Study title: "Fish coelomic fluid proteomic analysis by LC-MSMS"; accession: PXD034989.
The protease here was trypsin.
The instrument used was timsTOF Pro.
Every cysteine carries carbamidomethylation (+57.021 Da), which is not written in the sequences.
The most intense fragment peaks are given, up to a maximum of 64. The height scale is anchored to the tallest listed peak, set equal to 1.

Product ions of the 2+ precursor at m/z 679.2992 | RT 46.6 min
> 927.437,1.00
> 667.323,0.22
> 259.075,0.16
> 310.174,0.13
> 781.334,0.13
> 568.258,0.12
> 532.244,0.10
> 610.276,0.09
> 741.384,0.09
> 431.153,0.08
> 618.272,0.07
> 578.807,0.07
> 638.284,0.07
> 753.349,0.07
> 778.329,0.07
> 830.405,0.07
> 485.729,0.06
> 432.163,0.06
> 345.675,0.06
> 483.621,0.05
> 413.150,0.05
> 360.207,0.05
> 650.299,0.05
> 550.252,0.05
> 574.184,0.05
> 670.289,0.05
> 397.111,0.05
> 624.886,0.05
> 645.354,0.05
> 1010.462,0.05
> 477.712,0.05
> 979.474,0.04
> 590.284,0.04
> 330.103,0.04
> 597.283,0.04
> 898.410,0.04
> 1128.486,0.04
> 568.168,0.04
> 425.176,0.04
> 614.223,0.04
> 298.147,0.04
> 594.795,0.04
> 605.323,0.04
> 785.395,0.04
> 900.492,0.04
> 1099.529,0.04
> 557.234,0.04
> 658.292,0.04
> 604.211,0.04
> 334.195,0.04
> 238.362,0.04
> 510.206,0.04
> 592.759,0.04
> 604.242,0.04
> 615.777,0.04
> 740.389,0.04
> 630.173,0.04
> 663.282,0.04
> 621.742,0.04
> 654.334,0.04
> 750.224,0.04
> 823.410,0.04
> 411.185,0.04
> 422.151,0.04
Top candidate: [-17.0265]-QM[+15.9949]ATPYVEEYK (99%)
Modified residues: cyclisation to pyroglutamate on the N-terminus and oxidation on M2 | Elemental formula: C61H88N12O21S | Monoisotopic mass: 1356.5908 Da | Mass error: -5.1 ppm | Share of listed intensity explained: 51% | From protein: Apolipoprotein A-Ib (apoa1b, A0A8C9ZIM2) | Measured neutral mass: 1356.584 Da | Residues the ladder does not order: Q1-M2, A3-T4, Y10-K11
Peak annotations: 927.437 = y7, 667.323 = y5, 259.075 = b2, 310.174 = y2, 781.334 = int. PYVEEY, 568.258 = y4, 431.153 = b4, 618.272 = int. PYVEE, 830.405 = y6, 413.150 = b4-H2O, 650.299 = y5-NH3, 550.252 = y4-H2O, 670.289 = precursor-H2O++, 1010.462 = y8-H2O, 1099.529 = y9, 510.206 = b5-H2O, 422.151 = int. EEY